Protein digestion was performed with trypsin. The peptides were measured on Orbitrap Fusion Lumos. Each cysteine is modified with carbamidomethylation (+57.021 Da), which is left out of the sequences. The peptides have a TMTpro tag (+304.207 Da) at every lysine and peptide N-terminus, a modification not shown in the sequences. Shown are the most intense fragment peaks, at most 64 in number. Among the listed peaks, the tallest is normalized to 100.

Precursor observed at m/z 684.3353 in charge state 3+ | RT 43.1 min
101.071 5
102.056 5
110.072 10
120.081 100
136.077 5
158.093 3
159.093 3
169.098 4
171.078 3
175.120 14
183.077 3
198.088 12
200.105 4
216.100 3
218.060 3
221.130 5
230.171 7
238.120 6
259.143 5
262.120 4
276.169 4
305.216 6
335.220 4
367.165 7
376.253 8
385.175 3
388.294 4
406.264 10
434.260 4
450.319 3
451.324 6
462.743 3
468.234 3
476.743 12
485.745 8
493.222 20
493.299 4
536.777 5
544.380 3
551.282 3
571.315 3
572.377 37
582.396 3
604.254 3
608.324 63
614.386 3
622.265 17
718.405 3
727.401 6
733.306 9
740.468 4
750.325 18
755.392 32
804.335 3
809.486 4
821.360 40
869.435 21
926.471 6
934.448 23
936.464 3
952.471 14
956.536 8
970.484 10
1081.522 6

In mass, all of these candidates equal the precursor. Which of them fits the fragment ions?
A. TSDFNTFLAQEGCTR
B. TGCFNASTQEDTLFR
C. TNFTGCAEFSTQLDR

Select A (TSDFNTFLAQEGCTR). Matching the b and y ions to the spectrum gives 14 for A, 2 for B and 2 for C.

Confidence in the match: 0.99
Ion assignments: {"175.120": "y1 +R", "276.169": "y2 +T", "493.222": "y4 +GC", "622.265": "y5 +E", "750.325": "y6 +Q", "821.360": "y7 +A", "934.448": "y8 +L", "1081.522": "y9 +F", "406.264": "b1 +T", "493.299": "b2 +S", "608.324": "b3 +D", "755.392": "b4 +F", "869.435": "b5 +N", "970.484": "b6 +T", "158.093": "y1-17", "259.143": "y2-17", "604.254": "y5-18", "733.306": "y6-17", "804.335": "y7-17", "952.471": "b6-18", "727.401": "a4", "198.088": "int(NT-18)", "200.105": "int(AQ)", "216.100": "int(NT)", "218.060": "int(GC)", "262.120": "int(FN)", "101.071": "imm. Q", "102.056": "imm. E", "120.081": "imm. F", "305.216": "tag ion"}